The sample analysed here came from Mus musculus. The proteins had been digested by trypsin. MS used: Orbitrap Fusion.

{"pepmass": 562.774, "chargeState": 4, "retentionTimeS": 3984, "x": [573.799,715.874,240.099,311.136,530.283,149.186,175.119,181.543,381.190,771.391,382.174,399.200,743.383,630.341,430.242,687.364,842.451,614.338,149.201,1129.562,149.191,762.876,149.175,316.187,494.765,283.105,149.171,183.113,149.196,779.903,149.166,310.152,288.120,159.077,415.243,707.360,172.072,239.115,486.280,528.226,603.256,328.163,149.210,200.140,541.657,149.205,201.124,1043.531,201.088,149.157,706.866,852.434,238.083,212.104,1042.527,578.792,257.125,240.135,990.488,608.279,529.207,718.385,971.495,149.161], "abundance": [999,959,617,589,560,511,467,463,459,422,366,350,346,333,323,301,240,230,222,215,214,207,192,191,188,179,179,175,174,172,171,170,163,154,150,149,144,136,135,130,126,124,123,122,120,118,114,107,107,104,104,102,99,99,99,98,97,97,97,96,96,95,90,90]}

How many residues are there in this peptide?
Residues: 21.

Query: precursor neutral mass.
The value is 2247.067 Da, the product of (m/z − 1.00728) and 4.

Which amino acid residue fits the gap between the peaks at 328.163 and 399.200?
The residue matching the gap of 71.037 is alanine (A), residue mass 71.037.

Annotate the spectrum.
573.799 y10(2+), 715.874 y13(2+), 240.099 b2-NH3, 311.136 b3-NH3, 530.283 y9(2+), 175.119 y1, 381.190 b4-H2O, 771.391 y14-NH3(2+), 382.174 b4-NH3, 399.200 b4, 743.383 y6-NH3, 630.341 y11(2+), 430.242 y7(2+), 687.364 y12(2+), 842.451 y7-NH3, 614.338 y5-NH3, 1129.562 y10-NH3, 316.187 y5(2+), 494.765 y8(2+), 183.113 internal LS-H2O, 779.903 y14(2+), 310.152 b3-H2O, 288.120 internal SAE, 159.077 internal SA, 415.243 y3-NH3, 707.360 y13-NH3(2+), 172.072 internal GN, 239.115 b2-H2O, 486.280 y4-NH3, 528.226 b5-H2O, 603.256 b6, 328.163 b3, 201.124 internal LS, 1043.531 y9-NH3+i, 201.088 internal AE, 706.866 y13-H2O(2+), 1042.527 y9-NH3, 257.125 b2, 529.207 b5-NH3, 971.495 y8-NH3

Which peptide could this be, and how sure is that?
QQAAM[Oxidation]GSQGNLSAEVEQATRR
Confidence: high, 99%

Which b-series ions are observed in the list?
b2, b3, b4 and b6.

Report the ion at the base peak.
The ion at m/z 573.799 is y10(2+), corresponding to the last 10 residues (SAEVEQATRR), charge 2+.